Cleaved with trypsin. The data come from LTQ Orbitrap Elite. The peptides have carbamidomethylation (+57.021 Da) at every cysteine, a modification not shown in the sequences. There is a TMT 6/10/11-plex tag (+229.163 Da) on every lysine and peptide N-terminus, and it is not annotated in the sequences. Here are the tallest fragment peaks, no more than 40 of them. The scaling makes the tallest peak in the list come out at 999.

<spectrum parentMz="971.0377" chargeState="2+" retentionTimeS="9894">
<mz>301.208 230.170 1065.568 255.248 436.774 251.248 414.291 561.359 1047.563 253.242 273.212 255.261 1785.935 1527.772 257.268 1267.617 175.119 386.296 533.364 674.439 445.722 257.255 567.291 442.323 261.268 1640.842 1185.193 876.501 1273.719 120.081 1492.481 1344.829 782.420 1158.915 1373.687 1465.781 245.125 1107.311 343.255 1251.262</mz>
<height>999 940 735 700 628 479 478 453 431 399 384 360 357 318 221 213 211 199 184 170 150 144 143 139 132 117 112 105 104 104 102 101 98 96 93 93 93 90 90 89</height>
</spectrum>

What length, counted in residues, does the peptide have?
16 amino acid residues.

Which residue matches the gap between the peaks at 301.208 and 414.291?
Subtraction gives 113.083, which matches the residue mass of leucine or isoleucine (L/I) (113.084).

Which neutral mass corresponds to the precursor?
A neutral mass of 1940.061 Da follows from (m/z − 1.00728) × 2.

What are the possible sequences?
* AIFLSDGNILTTGFSR, probability 0.99

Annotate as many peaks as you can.
immonium F	120.081
y1	175.119
intact tag	230.170
y2-NH3	245.125
a1	273.212
b1	301.208
a2	386.296
b2	414.291
a3	533.364
b3	561.359
y5	567.291
b4	674.439
b6	876.501
b8	1047.563
y10	1065.568
y12	1267.617
b10	1273.719
y14	1527.772
y15	1640.842

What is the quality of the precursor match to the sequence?
Error in ppm: +2.0 (calculated m/z 971.0358).

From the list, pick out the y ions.
y1, y5, y10, y12, y14 and y15.

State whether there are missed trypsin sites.
It has none.